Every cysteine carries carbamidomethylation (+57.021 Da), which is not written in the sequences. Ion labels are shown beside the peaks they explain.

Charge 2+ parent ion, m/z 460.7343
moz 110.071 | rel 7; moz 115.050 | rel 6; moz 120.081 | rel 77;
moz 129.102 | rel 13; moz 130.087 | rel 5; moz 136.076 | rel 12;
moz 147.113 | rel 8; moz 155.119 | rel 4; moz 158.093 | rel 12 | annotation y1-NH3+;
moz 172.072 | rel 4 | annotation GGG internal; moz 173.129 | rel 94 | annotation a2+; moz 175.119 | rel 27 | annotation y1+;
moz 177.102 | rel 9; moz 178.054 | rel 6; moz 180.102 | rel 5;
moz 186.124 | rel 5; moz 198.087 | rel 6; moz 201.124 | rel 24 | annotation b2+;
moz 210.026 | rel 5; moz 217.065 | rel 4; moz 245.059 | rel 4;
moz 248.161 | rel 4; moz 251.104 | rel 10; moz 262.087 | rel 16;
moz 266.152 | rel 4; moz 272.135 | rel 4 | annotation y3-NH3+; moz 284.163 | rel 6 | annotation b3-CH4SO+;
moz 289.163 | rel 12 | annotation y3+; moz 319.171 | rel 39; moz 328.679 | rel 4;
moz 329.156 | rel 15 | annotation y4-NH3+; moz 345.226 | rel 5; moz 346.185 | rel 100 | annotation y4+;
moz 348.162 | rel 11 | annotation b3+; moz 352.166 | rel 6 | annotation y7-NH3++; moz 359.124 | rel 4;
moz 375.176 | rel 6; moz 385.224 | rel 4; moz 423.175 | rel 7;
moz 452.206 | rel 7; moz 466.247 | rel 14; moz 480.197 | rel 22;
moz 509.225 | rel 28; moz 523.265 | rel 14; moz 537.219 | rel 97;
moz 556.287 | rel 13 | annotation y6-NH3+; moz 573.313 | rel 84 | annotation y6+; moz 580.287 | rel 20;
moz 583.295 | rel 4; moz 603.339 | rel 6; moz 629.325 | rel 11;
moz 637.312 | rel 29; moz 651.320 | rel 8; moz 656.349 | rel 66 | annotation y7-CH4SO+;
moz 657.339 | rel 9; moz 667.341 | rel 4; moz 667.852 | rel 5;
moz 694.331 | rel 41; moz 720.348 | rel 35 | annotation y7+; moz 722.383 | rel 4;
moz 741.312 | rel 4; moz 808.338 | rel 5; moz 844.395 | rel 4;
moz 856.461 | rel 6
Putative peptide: SLM[Oxidation]NLGGGR, very high, 99%
PTMs: oxidation on M3
Chemical formula: C36H65N13O13S
Mass error: -0.5 ppm
Intensity explained: 45%
Bonds covered: 5 of 8
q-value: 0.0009
Protein: Keratin, type II cytoskeletal 1 (Krt1, P04104)
Neutral mass: 919.454 Da

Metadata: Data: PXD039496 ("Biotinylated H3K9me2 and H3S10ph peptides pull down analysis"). The specimen is from Mus musculus. Sample details: strain: EGFP-SSC cell line; material: spermatogonial stem cell lysate; treatment: H3K9me2 peptide bait; time: 48 h differentiation co-culture; extract: biotin-streptavidin peptide pull-down, on-bead digest. The protease used was trypsin. Instrument for these spectra: Orbitrap Fusion Lumos. Note that fragments of known charge are reported as if singly charged.